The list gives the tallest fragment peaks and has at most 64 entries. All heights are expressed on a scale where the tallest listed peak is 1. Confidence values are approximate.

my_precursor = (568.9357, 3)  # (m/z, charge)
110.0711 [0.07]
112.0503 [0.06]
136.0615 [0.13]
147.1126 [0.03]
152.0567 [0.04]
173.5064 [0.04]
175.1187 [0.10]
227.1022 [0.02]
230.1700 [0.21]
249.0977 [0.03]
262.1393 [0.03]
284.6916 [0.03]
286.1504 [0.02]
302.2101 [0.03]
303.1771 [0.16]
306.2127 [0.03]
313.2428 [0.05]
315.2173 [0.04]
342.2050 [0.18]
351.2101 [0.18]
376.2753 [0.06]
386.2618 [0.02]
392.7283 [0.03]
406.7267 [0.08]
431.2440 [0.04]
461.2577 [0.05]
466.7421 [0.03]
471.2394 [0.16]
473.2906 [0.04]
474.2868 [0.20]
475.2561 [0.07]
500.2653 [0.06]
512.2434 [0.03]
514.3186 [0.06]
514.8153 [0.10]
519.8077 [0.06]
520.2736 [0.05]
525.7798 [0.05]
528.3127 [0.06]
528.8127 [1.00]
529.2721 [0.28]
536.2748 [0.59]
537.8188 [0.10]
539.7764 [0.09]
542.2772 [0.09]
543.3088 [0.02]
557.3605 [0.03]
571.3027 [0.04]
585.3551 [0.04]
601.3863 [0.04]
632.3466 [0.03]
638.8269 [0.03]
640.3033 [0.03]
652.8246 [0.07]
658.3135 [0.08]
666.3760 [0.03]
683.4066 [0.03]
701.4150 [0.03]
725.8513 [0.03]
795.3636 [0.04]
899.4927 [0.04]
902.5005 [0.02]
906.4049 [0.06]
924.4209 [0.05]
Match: [TMT6plex]-RLS[Phospho]DEHEPEQR (confident, 99%)
Formula: C64[13C]4H111N21[15N]O27P
Precursor error: +1.3 ppm
Share of listed intensity explained: 40%
Bonds covered: 5 of 10
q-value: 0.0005
Species: Homo sapiens
Order taken from the database: R1-D4, E5-H6, P8-E9
Assigned peaks:
y1: 175.1187
y2: 303.1771
y4: 529.2721
y5: 658.3135
y7: 924.4209
y2-NH3: 286.1504
y4-NH3: 512.2434
y5-H2O: 640.3033
y7-H2O: 906.4049
b3-H3PO4++: 284.6916
b4-H3PO4: 683.4066
b4-H3PO4++: 342.2050
b5-H3PO4++: 406.7267
b6-H3PO4++: 475.2561
b7-H3PO4++: 539.7764
b9-H3PO4++: 652.8246
p-H3PO4+++: 536.2748
imm(H): 110.0711
whole tag: 230.1700

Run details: Sample: Homo sapiens. Sample conditions: material: pituitary tumour tissue; clinical group: non-functioning pituitary tumour; extract: TiO2 phosphopeptide enrichment; tmt channels: non-invasive/non-recurrent (126), invasive (127, 129), recurrent (130); fraction: bRPLC fraction 12. The peptides come from proteins digested with trypsin. The instrument was LTQ Orbitrap, and the fragmentation method was HCD.